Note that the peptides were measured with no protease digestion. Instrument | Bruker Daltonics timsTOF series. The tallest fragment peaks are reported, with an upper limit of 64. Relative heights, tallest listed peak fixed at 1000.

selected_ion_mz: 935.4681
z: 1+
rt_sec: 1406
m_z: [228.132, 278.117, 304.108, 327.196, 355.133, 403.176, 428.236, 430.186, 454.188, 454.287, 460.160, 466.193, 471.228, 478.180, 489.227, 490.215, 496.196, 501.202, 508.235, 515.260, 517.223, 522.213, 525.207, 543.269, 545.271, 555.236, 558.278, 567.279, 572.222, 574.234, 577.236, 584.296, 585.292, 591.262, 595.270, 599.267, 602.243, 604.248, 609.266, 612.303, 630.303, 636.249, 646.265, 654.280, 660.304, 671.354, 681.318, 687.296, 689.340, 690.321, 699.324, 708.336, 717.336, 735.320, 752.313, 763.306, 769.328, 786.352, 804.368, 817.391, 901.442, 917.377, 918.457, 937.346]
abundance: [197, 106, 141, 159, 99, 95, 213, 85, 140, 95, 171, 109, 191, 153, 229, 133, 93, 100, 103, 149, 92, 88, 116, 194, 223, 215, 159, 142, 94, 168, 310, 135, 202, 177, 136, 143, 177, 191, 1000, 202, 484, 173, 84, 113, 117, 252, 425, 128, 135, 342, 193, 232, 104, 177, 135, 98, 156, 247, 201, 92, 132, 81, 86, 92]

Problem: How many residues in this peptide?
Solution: 9 residues long.

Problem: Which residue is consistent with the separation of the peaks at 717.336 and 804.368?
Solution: gap=87.032; residue=serine (S); residue mass=87.032

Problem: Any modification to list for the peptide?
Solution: None.

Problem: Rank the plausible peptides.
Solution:
#1 NIVTDSSSL	99%

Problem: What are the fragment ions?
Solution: b(2) (228.132), int(TDS) (304.108), b(3) (327.196), int(VTDS) (403.176), y(5)-H2O (490.215), b(5) (543.269), y(6)-H2O (591.262), y(6) (609.266), b(6)-H2O (612.303), b(6) (630.303), a(7) (689.340), y(7)-H2O (690.321), b(7)-H2O (699.324), y(7) (708.336), b(7) (717.336), b(8)-H2O (786.352), b(8) (804.368)

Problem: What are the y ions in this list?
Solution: y6 and y7.

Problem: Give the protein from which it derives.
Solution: Spectrin beta chain, non-erythrocytic 1 (SPTBN1, Q01082), residues 1550 to 1558.

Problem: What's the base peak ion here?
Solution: mz=609.266; ion=y(6); description=the last 6 residues (TDSSSL), charge 1+

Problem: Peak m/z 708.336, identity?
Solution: Peak m/z 708.336 -> y(7): the last 7 residues (VTDSSSL), charge 1+.